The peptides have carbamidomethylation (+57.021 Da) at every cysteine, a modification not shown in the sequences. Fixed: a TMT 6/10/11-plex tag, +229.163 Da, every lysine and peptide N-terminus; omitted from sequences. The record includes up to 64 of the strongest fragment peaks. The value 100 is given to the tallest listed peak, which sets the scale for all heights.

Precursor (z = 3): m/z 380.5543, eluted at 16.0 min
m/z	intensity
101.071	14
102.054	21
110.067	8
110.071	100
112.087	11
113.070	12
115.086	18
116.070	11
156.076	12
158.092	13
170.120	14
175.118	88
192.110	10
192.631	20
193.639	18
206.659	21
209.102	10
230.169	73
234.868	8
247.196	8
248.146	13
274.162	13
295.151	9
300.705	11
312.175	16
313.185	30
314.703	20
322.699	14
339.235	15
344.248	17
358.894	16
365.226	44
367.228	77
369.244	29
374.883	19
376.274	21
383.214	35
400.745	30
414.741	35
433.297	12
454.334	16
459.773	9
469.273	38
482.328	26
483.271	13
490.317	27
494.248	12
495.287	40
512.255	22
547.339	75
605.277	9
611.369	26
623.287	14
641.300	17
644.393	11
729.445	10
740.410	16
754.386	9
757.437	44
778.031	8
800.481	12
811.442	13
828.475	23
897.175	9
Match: RLEEAHR
Confidence in the match: near certain, 99%
PTMs: only the fixed ones; Precursor error: +0.1 ppm; Share of listed intensity explained: 49%; Bond coverage: 6 of 6; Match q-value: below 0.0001; Protein's organism: Felis catus; Residues whose order the peaks leave open: none
Fragment assignments:
175.118  y1
312.175  y2
383.214  y3
192.110  y3^2
512.255  y4
641.300  y5
754.386  y6
193.639  b1^2
314.703  b3^2
757.437  b4
828.475  b5
414.741  b5^2
483.271  b6^2
158.092  y1-NH3
295.151  y2-NH3
494.248  y4-H2O
623.287  y5-H2O
482.328  b2-NH3
611.369  b3-NH3
740.410  b4-NH3
811.442  b5-NH3
729.445  a4
800.481  a5
209.102  int(AH)
102.054  imm. E
110.071  imm. H
112.087  imm. R-NH3
230.169  whole tag

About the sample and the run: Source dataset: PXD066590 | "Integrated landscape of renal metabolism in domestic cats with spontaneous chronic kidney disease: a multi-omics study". The sample under study is from Felis catus. The sample: material: kidney cortex. Enzymatic digestion was performed using trypsin. Spectrometer: Orbitrap Fusion Lumos.